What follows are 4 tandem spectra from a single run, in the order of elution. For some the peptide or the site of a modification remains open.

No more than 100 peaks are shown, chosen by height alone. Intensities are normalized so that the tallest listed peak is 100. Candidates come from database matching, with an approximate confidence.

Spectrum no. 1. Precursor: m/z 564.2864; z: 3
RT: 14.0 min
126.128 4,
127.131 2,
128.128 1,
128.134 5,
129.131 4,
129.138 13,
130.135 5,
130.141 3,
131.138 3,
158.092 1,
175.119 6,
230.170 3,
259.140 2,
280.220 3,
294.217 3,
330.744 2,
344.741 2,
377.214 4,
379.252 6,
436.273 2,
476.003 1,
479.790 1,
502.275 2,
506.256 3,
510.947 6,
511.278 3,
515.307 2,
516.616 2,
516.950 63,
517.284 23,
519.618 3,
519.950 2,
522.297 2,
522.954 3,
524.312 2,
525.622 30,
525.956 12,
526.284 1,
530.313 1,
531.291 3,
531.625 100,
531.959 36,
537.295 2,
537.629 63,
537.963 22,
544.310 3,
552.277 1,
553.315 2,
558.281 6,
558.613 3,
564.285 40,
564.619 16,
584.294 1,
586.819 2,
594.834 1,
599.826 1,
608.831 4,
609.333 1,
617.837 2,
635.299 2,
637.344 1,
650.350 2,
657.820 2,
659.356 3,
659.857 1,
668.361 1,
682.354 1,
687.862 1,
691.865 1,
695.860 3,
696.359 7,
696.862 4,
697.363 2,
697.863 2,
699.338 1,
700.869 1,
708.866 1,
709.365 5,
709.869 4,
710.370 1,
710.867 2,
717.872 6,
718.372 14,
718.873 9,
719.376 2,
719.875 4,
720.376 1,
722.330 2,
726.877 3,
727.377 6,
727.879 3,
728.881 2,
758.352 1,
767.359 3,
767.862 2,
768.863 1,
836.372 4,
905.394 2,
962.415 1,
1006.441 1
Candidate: (tmt)-K(tmt)TS(ph)NSEETTR [good, 95%]
Protein match: V-set and immunoglobulin domain containing 4 (Vsig4, F6TUL9)
Location: 230-239
Neutral mass: 1689.837 Da
Stretches of unproven order: none
Labelled peaks: 531.625: p-H3PO4³⁺; 564.285: p³⁺; 531.959: p-H3PO4³⁺ iso1; 564.619: p³⁺ iso1; 129.138: tag reporter; 379.252: b3-H3PO4²⁺; 175.119: y1; 558.281: p-H2O³⁺; 130.135: tag reporter; 128.134: tag reporter; 608.831: b7-H3PO4²⁺; 129.131: tag reporter; 126.128: tag reporter; 836.372: y7; 377.214: y3; 506.256: y4; 294.217: b1²⁺; 230.170: intact tag; 131.138: tag reporter; 558.613: p-H2O³⁺ iso1; 130.141: tag reporter; 544.310: b6-H3PO4²⁺; 659.356: b8-H3PO4²⁺; 722.330: y6; 127.131: tag reporter; 905.394: y8-H3PO4; 635.299: y5; 344.741: b2²⁺; 436.273: b4-H3PO4²⁺; 657.820: b7²⁺; 259.140: y2-NH3; 699.338: b8-H2O²⁺; 158.092: y1-NH3; 1006.441: y9-H3PO4; 128.128: tag reporter; 609.333: b7-H3PO4²⁺ iso1; 479.790: b5-H3PO4²⁺; 584.294: b6-H2O²⁺; 659.857: b8-H3PO4²⁺ iso1

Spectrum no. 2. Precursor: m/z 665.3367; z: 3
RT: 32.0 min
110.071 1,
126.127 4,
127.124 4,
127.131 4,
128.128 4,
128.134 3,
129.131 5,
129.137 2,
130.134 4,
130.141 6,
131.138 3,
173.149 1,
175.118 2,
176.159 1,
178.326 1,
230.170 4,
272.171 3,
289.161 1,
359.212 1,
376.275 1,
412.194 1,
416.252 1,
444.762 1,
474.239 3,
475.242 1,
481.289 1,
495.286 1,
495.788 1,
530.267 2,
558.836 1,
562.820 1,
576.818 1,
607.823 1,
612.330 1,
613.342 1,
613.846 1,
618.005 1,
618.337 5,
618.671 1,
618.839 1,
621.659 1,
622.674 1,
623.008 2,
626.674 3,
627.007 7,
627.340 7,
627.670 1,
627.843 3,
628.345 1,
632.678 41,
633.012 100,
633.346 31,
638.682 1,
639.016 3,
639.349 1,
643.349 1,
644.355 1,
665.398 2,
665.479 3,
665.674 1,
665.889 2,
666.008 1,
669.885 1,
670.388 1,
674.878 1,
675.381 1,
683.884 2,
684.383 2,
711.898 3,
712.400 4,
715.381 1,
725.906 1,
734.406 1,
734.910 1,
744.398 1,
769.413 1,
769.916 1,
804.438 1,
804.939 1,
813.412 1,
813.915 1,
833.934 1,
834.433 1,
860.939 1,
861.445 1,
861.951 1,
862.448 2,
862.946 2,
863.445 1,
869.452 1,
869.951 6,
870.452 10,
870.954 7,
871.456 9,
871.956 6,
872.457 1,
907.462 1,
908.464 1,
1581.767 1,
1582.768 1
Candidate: (tmt)-EDK(tmt)GTYTITAS(ph)NR [good, 85%]; alternatively (tmt)-EDK(tmt)GTYTIT(ph)ASNR [speculative, 10%]; alternatively (tmt)-EDK(tmt)GTYT(ph)ITASNR [speculative, 5%]
Localization is not certain.
Protein match: Titin (Ttn, A2ASS6)
Location: 17259-17271
Neutral mass: 1992.988 Da
Stretches of unproven order: T7-I8, A10-S11
Labelled peaks for the leading candidate: 632.678: p-H3PO4³⁺; 130.141: tag reporter; 129.131: tag reporter; 618.337: b7-H2O²⁺; 230.170: intact tag; 126.127: tag reporter; 130.134: tag reporter; 127.131: tag reporter; 712.400: y11-H3PO4²⁺ iso1; 128.128: tag reporter; 127.124: tag reporter; 131.138: tag reporter; 474.239: b2; 128.134: tag reporter; 711.898: y11-H3PO4²⁺; 175.118: y1; 684.383: b8²⁺ iso1; 683.884: b8²⁺; 530.267: y5-H3PO4; 129.137: tag reporter; 734.910: b9²⁺ iso1; 289.161: y2; 495.788: b5²⁺ iso1; 576.818: b6²⁺; 495.286: b5²⁺; 744.398: y7-H3PO4; 734.406: b9²⁺; 618.839: b7-H2O²⁺ iso1; 475.242: b2 iso1; 769.413: y12-H3PO4²⁺; 769.916: y12-H3PO4²⁺ iso1; 359.212: b1; 804.939: b11-H3PO4²⁺ iso1; 416.252: b3²⁺; 907.462: y8-H3PO4; 675.381: b8-H2O²⁺ iso1; 643.349: y6-H3PO4; 444.762: b4²⁺; 674.878: b8-H2O²⁺; 804.438: b11-H3PO4²⁺; 908.464: y8-H3PO4 iso1

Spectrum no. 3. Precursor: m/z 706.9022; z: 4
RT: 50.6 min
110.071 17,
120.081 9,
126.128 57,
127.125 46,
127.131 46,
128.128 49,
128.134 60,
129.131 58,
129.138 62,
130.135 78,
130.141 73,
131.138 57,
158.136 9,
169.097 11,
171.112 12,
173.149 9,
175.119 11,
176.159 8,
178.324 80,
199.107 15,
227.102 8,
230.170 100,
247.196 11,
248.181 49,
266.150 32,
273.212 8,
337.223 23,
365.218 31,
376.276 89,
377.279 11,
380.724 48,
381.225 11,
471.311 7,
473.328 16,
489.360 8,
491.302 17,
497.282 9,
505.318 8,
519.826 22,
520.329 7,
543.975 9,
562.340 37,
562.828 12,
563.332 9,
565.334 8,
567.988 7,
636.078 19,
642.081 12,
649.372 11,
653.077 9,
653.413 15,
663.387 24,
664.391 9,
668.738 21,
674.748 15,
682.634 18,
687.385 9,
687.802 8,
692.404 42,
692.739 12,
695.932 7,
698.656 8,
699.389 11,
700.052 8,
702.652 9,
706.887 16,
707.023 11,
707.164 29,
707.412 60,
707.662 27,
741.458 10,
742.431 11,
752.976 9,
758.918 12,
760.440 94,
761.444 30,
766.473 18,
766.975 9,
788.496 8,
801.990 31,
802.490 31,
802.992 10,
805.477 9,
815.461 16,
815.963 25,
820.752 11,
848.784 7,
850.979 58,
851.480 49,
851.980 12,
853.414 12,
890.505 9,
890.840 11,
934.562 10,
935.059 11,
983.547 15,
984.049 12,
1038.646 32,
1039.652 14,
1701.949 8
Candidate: (tmt)-K(tmt)RPES(ph)PPSVLAPPAVPTADK(tmt) [firm, 99%]
Protein match: Myeloid/lymphoid or mixed-lineage leukemia; translocated to, 6 (Mllt6, B1AR10)
Location: 269-288
Neutral mass: 2823.580 Da
Stretches of unproven order: K1-V9, P12-A14
Labelled peaks: 230.170: intact tag; 760.440: y5; 376.276: y1; 130.135: tag reporter; 130.141: tag reporter; 129.138: tag reporter; 128.134: tag reporter; 129.131: tag reporter; 850.979: b11²⁺; 131.138: tag reporter; 126.128: tag reporter; 851.480: b11²⁺ iso1; 128.128: tag reporter; 380.724: y5²⁺; 127.125: tag reporter; 127.131: tag reporter; 562.340: y3; 1038.646: b5-H3PO4; 266.150: int. APP; 801.990: b11-H3PO4²⁺; 365.218: int. PPAV; 802.490: b11-H3PO4²⁺ iso1; 761.444: y5 iso1; 815.963: b10²⁺ iso1; 663.387: y4; 519.826: b5-H3PO4²⁺; 766.473: b10-H3PO4²⁺; 491.302: y2; 815.461: b10²⁺; 983.547: b14²⁺; 1039.652: b5-H3PO4 iso1; 758.918: b9²⁺; 984.049: b14²⁺ iso1; 851.980: b11²⁺ iso2; 562.828: y9²⁺; 742.431: y5-H2O; 935.059: b14-H3PO4²⁺ iso1; 377.279: y1 iso1; 381.225: y5²⁺ iso1; 934.562: b14-H3PO4²⁺; 802.992: b11-H3PO4²⁺ iso2; 664.391: y4 iso1; 702.652: p-NH3⁴⁺; 543.975: b10³⁺; 766.975: b10-H3PO4²⁺ iso1; 563.332: y9²⁺ iso1; 565.334: int. PPSVLA; 520.329: b5-H3PO4²⁺ iso1

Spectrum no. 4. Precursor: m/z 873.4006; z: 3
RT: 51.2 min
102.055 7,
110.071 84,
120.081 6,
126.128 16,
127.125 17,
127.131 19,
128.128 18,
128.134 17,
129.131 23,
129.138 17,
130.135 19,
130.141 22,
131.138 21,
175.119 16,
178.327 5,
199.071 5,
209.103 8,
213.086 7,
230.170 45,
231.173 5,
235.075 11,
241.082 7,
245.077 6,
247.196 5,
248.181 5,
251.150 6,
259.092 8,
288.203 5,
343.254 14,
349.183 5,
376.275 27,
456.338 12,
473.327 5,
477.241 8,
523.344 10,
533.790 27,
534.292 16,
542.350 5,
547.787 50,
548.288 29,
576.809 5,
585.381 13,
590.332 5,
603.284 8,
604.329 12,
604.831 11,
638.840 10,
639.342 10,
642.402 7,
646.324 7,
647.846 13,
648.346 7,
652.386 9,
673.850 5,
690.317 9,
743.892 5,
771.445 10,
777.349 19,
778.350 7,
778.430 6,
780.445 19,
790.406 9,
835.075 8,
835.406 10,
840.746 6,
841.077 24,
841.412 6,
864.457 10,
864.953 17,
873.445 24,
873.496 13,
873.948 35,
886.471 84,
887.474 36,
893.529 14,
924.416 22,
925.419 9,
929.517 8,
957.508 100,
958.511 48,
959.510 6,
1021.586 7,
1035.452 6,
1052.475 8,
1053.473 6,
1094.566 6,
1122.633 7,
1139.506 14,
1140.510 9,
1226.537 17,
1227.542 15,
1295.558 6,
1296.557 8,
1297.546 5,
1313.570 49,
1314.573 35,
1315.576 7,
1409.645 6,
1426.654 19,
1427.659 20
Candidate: (tmt)-LLEGEDAHLSSSQFSSGS(ph)QSSR [fair, 80%]; alternatively (tmt)-LLEGEDAHLSSSQFSS(ph)GSQSSR [speculative, 15%]
Localization is not certain.
Neutral mass: 2617.180 Da
Labelled peaks for the leading candidate: 957.508: b7; 110.071: imm H; 886.471: b6; 547.787: b8²⁺; 1313.570: y13-H3PO4; 958.511: b7 iso1; 230.170: intact tag; 887.474: b6 iso1; 1314.573: y13-H3PO4 iso1; 548.288: b8²⁺ iso1; 129.131: tag reporter; 130.141: tag reporter; 924.416: y9-H3PO4; 131.138: tag reporter; 1427.659: y14-H3PO4 iso1; 130.135: tag reporter; 127.131: tag reporter; 777.349: y8-H3PO4; 1426.654: y14-H3PO4; 128.128: tag reporter; 127.125: tag reporter; 128.134: tag reporter; 1226.537: y12-H3PO4; 129.138: tag reporter; 175.119: y1; 126.128: tag reporter; 1227.542: y12-H3PO4 iso1; 343.254: b1; 1139.506: y11-H3PO4; 647.846: b10²⁺; 585.381: b3; 604.329: b9²⁺; 456.338: b2; 604.831: b9²⁺ iso1; 638.840: b10-H2O²⁺; 771.445: b5; 639.342: b10-H2O²⁺ iso1; 925.419: y9-H3PO4 iso1; 1140.510: y11-H3PO4 iso1; 690.317: y7-H3PO4; 477.241: y4; 929.517: a7; 209.103: int. AH; 603.284: y6-H3PO4; 1052.475: y10-H3PO4; 102.055: imm E; 778.350: y8-H3PO4 iso1; 648.346: b10²⁺ iso1; 642.402: b4; 1315.576: y13-H3PO4 iso2; 840.746: p-H3PO4³⁺; 251.150: int. HL; 1094.566: b8; 120.081: imm F; 959.510: b7 iso2; 1053.473: y10-H3PO4 iso1; 245.077: int. ED; 231.173: intact tag iso1; 349.183: y3

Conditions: Source species: Mus musculus. Sample conditions: strain: C57BL/6J; material: quadriceps muscle; extract: TiO2 phosphopeptide enrichment (acetyl-lysine flow-through); sex: female; mixed groups: young, aged, aged + Corylin, pooled reference. The proteins underwent trypsin digestion. The mass spectrometer used for acquisition was Orbitrap Fusion Lumos.